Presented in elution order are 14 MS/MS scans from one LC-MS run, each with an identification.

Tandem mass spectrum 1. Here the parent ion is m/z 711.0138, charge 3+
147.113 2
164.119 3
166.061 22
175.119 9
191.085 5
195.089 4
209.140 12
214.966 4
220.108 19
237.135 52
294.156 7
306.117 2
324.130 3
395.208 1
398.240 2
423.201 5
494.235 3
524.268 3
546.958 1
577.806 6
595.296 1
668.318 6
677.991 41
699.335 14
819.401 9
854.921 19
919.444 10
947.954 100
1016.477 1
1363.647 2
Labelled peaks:
mz,ion
175.119,y1 +R
577.806,y10²⁺
819.401,y15²⁺
854.921,y16²⁺ +A
919.444,y17²⁺ +E
947.954,y18²⁺ +G
1016.477,y19²⁺ +H
677.991,y19³⁺
237.135,b2 +VH
294.156,b3 +G
423.201,b4 +E
494.235,b5 +A
209.140,a2
195.089,internal HG
306.117,internal HGE-H2O
324.130,internal HGE
Proposed peptide: VHGEAEGAPEALGREHTSQR
Confidence: 0.90
PTMs: none | Mass error: -0.3 ppm | Bond coverage: 7 of 19

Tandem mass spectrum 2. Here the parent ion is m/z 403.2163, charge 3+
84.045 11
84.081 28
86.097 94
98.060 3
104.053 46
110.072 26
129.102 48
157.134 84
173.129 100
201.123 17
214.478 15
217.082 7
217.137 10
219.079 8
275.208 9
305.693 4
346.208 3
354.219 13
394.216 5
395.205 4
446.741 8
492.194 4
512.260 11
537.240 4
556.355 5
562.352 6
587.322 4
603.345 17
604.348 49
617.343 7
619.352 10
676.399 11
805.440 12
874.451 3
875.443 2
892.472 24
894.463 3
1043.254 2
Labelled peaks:
mz,ion
275.208,y2 +KK
562.352,y5 +SSL
676.399,y6 +N
805.440,y7 +E
892.472,y8 +S
446.741,y8²⁺
512.260,y9²⁺ +M
129.102,y1-H2O
394.216,y7-H2O²⁺
875.443,y8-NH3
157.134,a2
173.129,internal SL-CO
201.123,internal SL
217.082,internal SE
219.079,internal MS
84.045,immonium E-H2O
84.081,immonium K-NH3
86.097,immonium L/I
104.053,immonium M
Proposed peptide: ALMSENSSLKK
Confidence: 0.99
PTMs: none | Mass error: -0.6 ppm | Bond coverage: 6 of 10

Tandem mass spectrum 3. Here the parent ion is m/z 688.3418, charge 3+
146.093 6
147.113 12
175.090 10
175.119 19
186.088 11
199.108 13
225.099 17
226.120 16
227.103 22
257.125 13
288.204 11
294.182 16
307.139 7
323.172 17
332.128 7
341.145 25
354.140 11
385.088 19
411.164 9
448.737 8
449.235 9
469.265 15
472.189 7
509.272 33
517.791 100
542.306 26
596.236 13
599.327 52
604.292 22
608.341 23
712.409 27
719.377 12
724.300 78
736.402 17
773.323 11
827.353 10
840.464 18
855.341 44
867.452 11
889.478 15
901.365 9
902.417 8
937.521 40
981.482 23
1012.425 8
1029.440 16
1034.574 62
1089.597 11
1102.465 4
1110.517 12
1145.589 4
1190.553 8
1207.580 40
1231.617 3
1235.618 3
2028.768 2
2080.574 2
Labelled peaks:
mz,ion
175.119,y1 +R
542.306,y6
599.327,y7 +G
712.409,y8 +L
840.464,y9 +Q
937.521,y10 +P
469.265,y10²⁺
1034.574,y11 +P
517.791,y11²⁺
332.128,b3 +MAE
773.323,b8
1029.440,b10 +QQ
509.272,y11-NH3²⁺
175.090,a2
186.088,internal GQ
226.120,internal QP
257.125,internal QQ
323.172,internal QPP
Proposed peptide: MAEGGQAQQQPPQLGPGAAAR
Confidence: 0.90
PTMs: none | Mass error: +1.0 ppm | Bond coverage: 9 of 20

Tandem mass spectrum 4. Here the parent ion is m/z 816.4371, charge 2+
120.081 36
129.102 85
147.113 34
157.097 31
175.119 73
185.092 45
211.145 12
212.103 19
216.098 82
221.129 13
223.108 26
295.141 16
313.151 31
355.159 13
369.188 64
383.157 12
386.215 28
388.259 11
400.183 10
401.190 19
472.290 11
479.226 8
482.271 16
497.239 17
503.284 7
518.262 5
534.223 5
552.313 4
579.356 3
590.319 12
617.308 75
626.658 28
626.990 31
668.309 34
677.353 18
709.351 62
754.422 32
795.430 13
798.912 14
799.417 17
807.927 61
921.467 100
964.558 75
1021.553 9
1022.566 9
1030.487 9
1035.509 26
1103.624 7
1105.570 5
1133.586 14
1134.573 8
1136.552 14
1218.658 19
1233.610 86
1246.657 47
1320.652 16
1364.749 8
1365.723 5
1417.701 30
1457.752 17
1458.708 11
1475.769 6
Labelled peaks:
mz,ion
175.119,y1 +R
386.215,y3 +PN
754.422,y7
964.558,y9 +PL
668.309,b6
1246.657,b12
1457.752,b14 +PN
369.188,y3-NH3
482.271,y4-NH3
1103.624,y10-NH3
1364.749,y13-NH3
223.108,a2
1218.658,a12
807.927,precursor-NH3²⁺
120.081,immonium F
Proposed peptide: SYGGFRPLPSALPNR
Confidence: 0.90
PTMs: none | Mass error: +1.0 ppm | Bond coverage: 4 of 14
Probably co-isolated: TNPSPTNPFSSDLQK (2+), giving y1 147.113, b2 216.098, b3 313.151, y3 388.259, b4 400.183, b5 497.239, y4 503.284, y8 921.467, y9 1035.509, y10 1136.552, y11 1233.610, y12 1320.652, y13 1417.701

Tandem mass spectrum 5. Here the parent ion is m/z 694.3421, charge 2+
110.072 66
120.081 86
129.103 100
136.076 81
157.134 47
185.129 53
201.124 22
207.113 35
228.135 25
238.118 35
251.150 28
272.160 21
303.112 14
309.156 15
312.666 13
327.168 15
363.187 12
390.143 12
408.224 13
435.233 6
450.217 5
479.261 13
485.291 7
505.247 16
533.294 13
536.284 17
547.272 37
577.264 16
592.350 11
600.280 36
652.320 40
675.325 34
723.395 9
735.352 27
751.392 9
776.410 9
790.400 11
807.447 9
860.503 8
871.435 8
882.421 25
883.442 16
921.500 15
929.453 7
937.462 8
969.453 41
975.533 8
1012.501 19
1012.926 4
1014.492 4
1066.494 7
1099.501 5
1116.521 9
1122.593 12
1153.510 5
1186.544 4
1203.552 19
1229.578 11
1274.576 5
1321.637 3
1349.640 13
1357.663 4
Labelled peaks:
mz,ion
363.187,y3 +ESK
450.217,y4 +S
547.272,y5 +P
735.352,y7 +TS
882.421,y8 +F
969.453,y9 +S
1116.521,y10 +F
1203.552,y11 +S
185.129,b2 +LA
272.160,b3 +S
129.103,y1-H2O
1099.501,y10-NH3
157.134,a2
120.081,immonium F
Proposed peptide: LASFSFTSPSESK
Confidence: 0.99
PTMs: none | Mass error: +2.1 ppm | Bond coverage: 8 of 12

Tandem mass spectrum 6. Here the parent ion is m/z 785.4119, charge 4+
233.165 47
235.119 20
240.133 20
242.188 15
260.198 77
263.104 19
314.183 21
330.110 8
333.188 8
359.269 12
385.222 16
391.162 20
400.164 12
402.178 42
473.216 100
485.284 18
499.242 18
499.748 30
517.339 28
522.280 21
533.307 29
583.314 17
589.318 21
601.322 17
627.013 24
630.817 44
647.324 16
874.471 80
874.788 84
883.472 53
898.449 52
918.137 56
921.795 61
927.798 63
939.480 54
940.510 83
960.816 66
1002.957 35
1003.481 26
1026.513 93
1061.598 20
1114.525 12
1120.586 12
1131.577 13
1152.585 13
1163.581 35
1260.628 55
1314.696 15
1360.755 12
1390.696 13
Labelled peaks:
mz,ion
260.198,y2 +LK
359.269,y3 +V
517.339,y5 +SA
939.480,y9
1026.513,y10 +S
1163.581,y11 +H
1260.628,y12 +P
630.817,y12²⁺
263.104,b2 +FD
391.162,b3 +Q
647.324,b5 +KQ
601.322,b10²⁺
883.472,b15²⁺
589.318,b15³⁺
627.013,b16³⁺ +L
1390.696,b25²⁺
242.188,y2-H2O
874.471,b15-H2O²⁺
1120.586,b20-NH3²⁺
235.119,internal PH
385.222,internal QKQ
Proposed peptide: FDQKQELGRVIHLSNLPHSGYSDSAVLK
Confidence: 0.90
PTMs: none | Mass error: -2.3 ppm | Bond coverage: 12 of 27

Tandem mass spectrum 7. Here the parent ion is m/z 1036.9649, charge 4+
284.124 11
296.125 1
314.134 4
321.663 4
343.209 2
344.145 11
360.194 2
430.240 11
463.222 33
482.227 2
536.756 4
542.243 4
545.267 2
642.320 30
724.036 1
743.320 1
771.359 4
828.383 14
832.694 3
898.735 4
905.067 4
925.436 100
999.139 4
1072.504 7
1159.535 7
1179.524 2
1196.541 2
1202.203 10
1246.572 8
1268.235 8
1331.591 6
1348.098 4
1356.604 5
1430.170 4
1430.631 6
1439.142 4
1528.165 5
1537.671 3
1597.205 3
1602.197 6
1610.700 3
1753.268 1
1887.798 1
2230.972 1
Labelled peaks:
mz,ion
343.209,y3 +APR
430.240,y4 +S
545.267,y5 +D
642.320,y6 +P
321.663,y6²⁺
771.359,y7 +E
828.383,y8 +G
925.436,y9 +P
463.222,y9²⁺
1072.504,y10 +F
536.756,y10²⁺
1159.535,y11 +S
1246.572,y12 +S
344.145,b3 +DLD
542.243,b5 +PT
1610.700,b30²⁺
1528.165,b29-H2O²⁺
1602.197,b30-NH3²⁺
284.124,internal PAD
296.125,internal DPT-H2O
314.134,internal DPT
482.227,internal PTPAD
Proposed peptide: DLDPTPADQYSGPSEHRTFDHSASSSLSSFPGEPDSAPR
Confidence: 0.90
PTMs: none | Mass error: -0.3 ppm | Bond coverage: 12 of 38

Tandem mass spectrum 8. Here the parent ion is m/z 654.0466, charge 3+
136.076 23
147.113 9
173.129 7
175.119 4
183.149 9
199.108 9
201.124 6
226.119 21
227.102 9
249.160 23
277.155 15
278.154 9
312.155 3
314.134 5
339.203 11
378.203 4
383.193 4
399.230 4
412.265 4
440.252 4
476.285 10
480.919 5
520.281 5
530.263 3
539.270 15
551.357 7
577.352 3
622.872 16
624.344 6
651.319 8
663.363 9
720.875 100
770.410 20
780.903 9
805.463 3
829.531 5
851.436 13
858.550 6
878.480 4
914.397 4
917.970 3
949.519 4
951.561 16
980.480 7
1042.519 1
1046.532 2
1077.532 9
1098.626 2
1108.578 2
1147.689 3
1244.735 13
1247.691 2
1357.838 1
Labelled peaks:
mz,ion
147.113,y1 +K
412.265,y3 +HK
951.561,y8
476.285,y8²⁺
1147.689,y10 +PV
1244.735,y11 +P
622.872,y11²⁺
277.155,b2 +YL
378.203,b3 +T
249.160,a2
339.203,internal PQL
440.252,internal LTPQ
136.076,immonium Y
Proposed peptide: YLTPQLPPVPIISEHKK
Confidence: 0.99
PTMs: none | Mass error: -0.7 ppm | Bond coverage: 7 of 16

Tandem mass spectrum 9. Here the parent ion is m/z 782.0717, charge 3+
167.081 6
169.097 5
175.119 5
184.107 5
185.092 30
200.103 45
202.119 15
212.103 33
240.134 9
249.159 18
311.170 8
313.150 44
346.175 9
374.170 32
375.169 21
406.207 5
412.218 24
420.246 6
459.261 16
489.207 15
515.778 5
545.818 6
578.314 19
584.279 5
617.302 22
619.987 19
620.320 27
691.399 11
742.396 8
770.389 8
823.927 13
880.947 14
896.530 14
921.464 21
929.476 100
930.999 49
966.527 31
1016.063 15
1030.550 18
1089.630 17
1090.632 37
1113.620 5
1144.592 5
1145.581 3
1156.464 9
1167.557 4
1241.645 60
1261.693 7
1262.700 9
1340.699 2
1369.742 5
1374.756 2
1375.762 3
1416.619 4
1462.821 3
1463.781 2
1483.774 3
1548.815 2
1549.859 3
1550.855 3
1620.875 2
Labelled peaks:
mz,ion
420.246,y4
578.314,y6 +SA
691.399,y7 +I
1030.550,y10 +PNQ
515.778,y10²⁺
1144.592,y11 +N
1241.645,y12 +P
1369.742,y13 +K
1483.774,y14 +N
742.396,y14²⁺
823.927,y15²⁺ +Y
880.947,y16²⁺ +N
929.476,y17²⁺ +P
374.170,b3 +[-17.0265]-QVY
346.175,a3
375.169,internal PNY
406.207,internal YNK
489.207,internal PNYN
617.302,internal PNYNK
Proposed peptide: [-17.0265]-QVYIPNYNKPNPNQISASSVK
Confidence: 0.99
PTMs: cyclisation to pyroglutamate on the N-terminus | Mass error: +3.1 ppm | Bond coverage: 12 of 20

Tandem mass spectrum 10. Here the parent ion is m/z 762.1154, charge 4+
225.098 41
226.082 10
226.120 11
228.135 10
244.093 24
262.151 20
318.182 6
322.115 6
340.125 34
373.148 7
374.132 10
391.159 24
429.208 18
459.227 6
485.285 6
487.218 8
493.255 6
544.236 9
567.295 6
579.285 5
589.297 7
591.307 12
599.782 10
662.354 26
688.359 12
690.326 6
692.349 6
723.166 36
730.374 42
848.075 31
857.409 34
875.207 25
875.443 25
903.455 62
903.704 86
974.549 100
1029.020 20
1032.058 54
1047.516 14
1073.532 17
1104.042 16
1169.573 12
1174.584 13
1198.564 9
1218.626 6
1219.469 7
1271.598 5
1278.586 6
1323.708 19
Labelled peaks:
mz,ion
262.151,y2 +SR
591.307,y5 +ISE
857.409,y7 +HE
429.208,y7²⁺
493.255,y8²⁺ +K
1323.708,y11 +PQL
662.354,y11²⁺
1104.042,y19²⁺
1169.573,y20²⁺ +M
1271.598,y22²⁺ +GF
848.075,y22³⁺
244.093,b2 +QD
391.159,b3 +F
226.082,b2-H2O
373.148,b3-H2O
374.132,b3-NH3
487.218,b4-NH3
544.236,b5-NH3
690.326,b6-H2O
318.182,internal FLG
Proposed peptide: QDFLGFMNTDSTHEVPQLKHEISESR
Confidence: 0.90
PTMs: none | Mass error: +0.9 ppm | Bond coverage: 10 of 25

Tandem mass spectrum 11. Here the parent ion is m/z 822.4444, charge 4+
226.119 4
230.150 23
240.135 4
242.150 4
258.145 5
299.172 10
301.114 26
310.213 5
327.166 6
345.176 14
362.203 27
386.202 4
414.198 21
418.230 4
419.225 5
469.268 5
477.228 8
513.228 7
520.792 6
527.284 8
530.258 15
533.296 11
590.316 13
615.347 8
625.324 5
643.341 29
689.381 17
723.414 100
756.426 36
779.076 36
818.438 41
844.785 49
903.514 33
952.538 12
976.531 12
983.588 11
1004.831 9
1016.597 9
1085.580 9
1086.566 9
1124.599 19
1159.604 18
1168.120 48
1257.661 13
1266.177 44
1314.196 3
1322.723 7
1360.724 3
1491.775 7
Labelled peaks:
mz,ion
362.203,y3 +SQK
477.228,y4 +D
590.316,y5 +L
689.381,y6 +V
903.514,y8 +TL
520.792,y9²⁺ +H
1168.120,y22²⁺
779.076,y22³⁺
1266.177,y24²⁺ +PV
1322.723,y25²⁺ +L
230.150,b2 +TK
345.176,b3 +D
530.258,b5 +GQ
643.341,b6 +I
756.426,b7 +L
952.538,b9 +PV
258.145,y2-NH3
1159.604,y22-NH3²⁺
1257.661,y24-NH3²⁺
1314.196,y25-NH3²⁺
327.166,b3-H2O
513.228,b5-NH3
625.324,b6-H2O
615.347,a6
242.150,internal QI
299.172,internal GQI
301.114,internal DGQ
310.213,internal LPV
414.198,internal DGQI
Proposed peptide: TKDGQILPVPNVVVRDVACGANHTLVLDSQK
Confidence: 0.90
PTMs: none | Mass error: -0.6 ppm | Bond coverage: 12 of 30

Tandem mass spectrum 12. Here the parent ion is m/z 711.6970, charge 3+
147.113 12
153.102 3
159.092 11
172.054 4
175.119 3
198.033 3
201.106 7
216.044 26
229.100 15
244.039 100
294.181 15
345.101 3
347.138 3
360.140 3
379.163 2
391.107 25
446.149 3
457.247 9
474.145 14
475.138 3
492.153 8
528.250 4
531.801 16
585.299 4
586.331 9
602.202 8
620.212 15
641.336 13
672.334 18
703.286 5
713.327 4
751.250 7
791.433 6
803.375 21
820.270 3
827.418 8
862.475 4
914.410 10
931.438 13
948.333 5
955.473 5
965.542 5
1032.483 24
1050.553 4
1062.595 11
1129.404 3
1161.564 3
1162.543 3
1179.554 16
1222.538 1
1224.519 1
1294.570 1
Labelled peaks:
mz,ion
147.113,y1 +K
791.433,y7
862.475,y8 +A
1050.553,y10 +ST
528.250,b4
641.336,b5 +L
827.418,b6 +W
955.473,b7 +Q
159.092,immonium W
Proposed peptide: RQDQLWQQSTAGLTEMLK
Confidence: 0.90
PTMs: none | Mass error: +0.3 ppm | Bond coverage: 8 of 17

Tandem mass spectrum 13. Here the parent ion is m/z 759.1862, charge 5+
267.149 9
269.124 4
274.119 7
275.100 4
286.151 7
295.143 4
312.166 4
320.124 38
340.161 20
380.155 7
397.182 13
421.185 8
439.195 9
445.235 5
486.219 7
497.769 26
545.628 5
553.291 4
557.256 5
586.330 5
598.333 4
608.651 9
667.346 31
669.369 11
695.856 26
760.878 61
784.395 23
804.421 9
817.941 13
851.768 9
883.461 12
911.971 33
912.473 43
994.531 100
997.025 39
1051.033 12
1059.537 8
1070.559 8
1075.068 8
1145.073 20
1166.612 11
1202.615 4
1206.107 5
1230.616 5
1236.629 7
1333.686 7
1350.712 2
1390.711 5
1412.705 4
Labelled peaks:
mz,ion
598.333,y5
669.369,y6 +A
784.395,y7 +D
994.531,y9 +PI
497.769,y9²⁺
1236.629,y12 +GGQ
1333.686,y13 +P
667.346,y13²⁺
445.235,y13³⁺
1390.711,y14 +G
695.856,y14²⁺
320.124,b3 +GDF
1412.705,b12
1051.033,b20²⁺
1145.073,b22²⁺ +MG
553.291,y10-NH3²⁺
267.149,internal FF-CO
269.124,internal GPGG
286.151,internal ER
295.143,internal FF
340.161,internal PGGQ
Proposed peptide: GDFFPPERPQQLPHGLGGIGMGLGPGGQPIDANHLSK
Confidence: 0.90
PTMs: none | Mass error: -1.5 ppm | Bond coverage: 11 of 36

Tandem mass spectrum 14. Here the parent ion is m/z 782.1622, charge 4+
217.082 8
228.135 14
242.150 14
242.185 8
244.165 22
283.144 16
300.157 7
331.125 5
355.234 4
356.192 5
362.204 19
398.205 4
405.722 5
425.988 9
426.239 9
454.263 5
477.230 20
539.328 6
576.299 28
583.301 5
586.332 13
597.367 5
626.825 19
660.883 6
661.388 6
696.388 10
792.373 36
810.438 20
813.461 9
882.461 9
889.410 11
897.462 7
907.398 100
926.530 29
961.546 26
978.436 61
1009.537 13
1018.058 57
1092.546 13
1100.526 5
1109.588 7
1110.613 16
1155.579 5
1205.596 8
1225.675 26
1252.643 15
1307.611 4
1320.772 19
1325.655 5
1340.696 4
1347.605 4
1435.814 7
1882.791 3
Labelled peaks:
mz,ion
362.204,y3 +SQK
477.230,y4 +D
576.299,y5 +V
792.373,y7 +SE
907.398,y8 +D
978.436,y9 +A
242.185,b2 +LK
597.367,b5 +INQ
926.530,b8 +LSE
1225.675,b11 +LAD
1435.814,b13 +PL
1018.058,b18²⁺
1009.537,b18-NH3²⁺
217.082,internal SE
228.135,internal IN
242.150,internal QL
300.157,internal LAD
331.125,internal DSQ
356.192,internal INQ
454.263,internal DPLK
696.388,internal PLKDEL
Proposed peptide: LKINQLSELADPLKDELNLADSEVDSQK
Confidence: 0.90
PTMs: none | Mass error: +1.8 ppm | Bond coverage: 12 of 27

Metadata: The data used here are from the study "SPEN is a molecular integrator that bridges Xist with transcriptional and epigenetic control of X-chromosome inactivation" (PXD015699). Organism(s): Mus musculus. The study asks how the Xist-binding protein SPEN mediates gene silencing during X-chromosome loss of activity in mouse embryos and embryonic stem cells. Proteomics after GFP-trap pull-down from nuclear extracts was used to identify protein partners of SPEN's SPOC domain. The sample: material: nuclear extract; extract: GFP-trap immunoprecipitate. The enzyme used for digestion was trypsin. Fragmentation by HCD; spectra measured on Q Exactive HF-X.